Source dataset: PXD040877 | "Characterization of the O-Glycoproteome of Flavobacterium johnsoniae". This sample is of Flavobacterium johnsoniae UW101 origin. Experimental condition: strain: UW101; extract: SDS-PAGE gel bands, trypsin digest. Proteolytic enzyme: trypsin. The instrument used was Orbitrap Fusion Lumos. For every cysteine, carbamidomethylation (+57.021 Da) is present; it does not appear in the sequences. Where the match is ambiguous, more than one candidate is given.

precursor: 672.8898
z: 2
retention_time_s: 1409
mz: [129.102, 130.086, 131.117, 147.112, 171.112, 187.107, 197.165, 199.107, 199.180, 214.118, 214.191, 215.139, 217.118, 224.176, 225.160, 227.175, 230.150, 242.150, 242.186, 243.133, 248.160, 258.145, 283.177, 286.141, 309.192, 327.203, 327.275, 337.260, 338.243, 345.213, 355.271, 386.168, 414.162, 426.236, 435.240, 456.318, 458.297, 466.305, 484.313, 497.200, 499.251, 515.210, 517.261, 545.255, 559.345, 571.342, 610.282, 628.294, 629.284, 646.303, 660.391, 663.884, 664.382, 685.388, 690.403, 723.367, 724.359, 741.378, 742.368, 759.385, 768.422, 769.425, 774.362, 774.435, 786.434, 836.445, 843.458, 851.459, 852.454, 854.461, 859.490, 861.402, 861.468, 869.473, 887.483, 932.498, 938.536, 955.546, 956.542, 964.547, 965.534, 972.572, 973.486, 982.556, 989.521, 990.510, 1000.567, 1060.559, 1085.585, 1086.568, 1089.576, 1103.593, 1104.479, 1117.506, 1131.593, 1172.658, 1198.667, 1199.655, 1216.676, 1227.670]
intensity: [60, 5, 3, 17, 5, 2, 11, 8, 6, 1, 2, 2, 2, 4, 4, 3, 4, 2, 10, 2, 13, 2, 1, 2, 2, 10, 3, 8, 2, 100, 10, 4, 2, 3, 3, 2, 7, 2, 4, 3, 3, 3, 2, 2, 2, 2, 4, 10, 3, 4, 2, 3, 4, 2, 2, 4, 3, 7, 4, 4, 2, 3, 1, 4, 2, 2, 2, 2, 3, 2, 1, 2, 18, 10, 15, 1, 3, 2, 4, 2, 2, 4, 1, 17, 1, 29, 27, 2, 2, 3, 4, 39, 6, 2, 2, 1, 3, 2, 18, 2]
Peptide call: KLIESNTTIPTK [high]
Monoisotopic mass: 1343.7660 Da | Mass error: -0.7 ppm | Matched intensity: 78% | Bond coverage: 11 of 11 | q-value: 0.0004 | From protein: Chaperone protein DnaK (dnaK, A5FGL1) | Residues: 404-415 | Organism: Flavobacterium johnsoniae | Neutral mass: 1343.765 Da | Cleavage: one end was not made by the enzyme | Order not shown by the fragments: none
Explained peaks: {"147.112": "y1", "248.160": "y2", "345.213": "y3", "458.297": "y4", "559.345": "y5", "660.391": "y6", "774.435": "y7", "861.468": "y8", "990.510": "y9", "1103.593": "y10", "1216.676": "y11", "242.186": "b2", "355.271": "b3", "484.313": "b4", "571.342": "b5", "685.388": "b6", "786.434": "b7", "887.483": "b8", "1000.567": "b9", "1198.667": "b11", "129.102": "y1-H2O", "130.086": "y1-NH3", "230.150": "y2-H2O", "327.203": "y3-H2O", "843.458": "y8-H2O", "973.486": "y9-NH3", "1085.585": "y10-H2O", "1086.568": "y10-NH3", "1199.655": "y11-NH3", "224.176": "b2-H2O", "225.160": "b2-NH3", "337.260": "b3-H2O", "338.243": "b3-NH3", "466.305": "b4-H2O", "768.422": "b7-H2O", "869.473": "b8-H2O", "435.240": "b8-H2O++", "982.556": "b9-H2O", "214.191": "a2", "327.275": "a3", "456.318": "a4", "859.490": "a8", "972.572": "a9", "663.884": "p-H2O++", "664.382": "p-NH3++", "171.112": "internal PT-CO", "199.107": "internal PT", "199.180": "internal LI-CO", "215.139": "internal TI", "227.175": "internal LI", "243.133": "internal IE"}